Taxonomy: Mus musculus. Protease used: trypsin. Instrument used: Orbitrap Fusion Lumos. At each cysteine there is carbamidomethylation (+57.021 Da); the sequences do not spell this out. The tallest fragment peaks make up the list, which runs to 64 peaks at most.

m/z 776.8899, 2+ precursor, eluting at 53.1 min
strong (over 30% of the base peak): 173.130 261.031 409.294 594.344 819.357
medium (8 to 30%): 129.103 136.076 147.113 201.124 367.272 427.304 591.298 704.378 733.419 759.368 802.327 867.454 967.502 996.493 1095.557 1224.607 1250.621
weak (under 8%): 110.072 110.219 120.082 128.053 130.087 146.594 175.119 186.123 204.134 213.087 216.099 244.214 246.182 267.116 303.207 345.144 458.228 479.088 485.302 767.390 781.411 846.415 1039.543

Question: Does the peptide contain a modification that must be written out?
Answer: None to report.

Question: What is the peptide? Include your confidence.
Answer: LSQEVEYLTEDVK
How sure: 99%

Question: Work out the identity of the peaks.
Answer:
| m/z | ion |
|---|---|
| 129.103 | y1-H2O |
| 130.087 | y1-NH3 |
| 136.076 | immonium Y |
| 147.113 | y1 |
| 173.130 | a2 |
| 201.124 | b2 |
| 246.182 | y2 |
| 345.144 | int SQE |
| 458.228 | b4 |
| 591.298 | y5 |
| 704.378 | y6 |
| 867.454 | y7 |
| 996.493 | y8 |
| 1095.557 | y9 |
| 1224.607 | y10 |

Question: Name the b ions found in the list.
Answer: b2 and b4.

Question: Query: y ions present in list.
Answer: y1, y2, y5, y6, y7, y8, y9 and y10.

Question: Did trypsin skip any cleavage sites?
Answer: None were missed.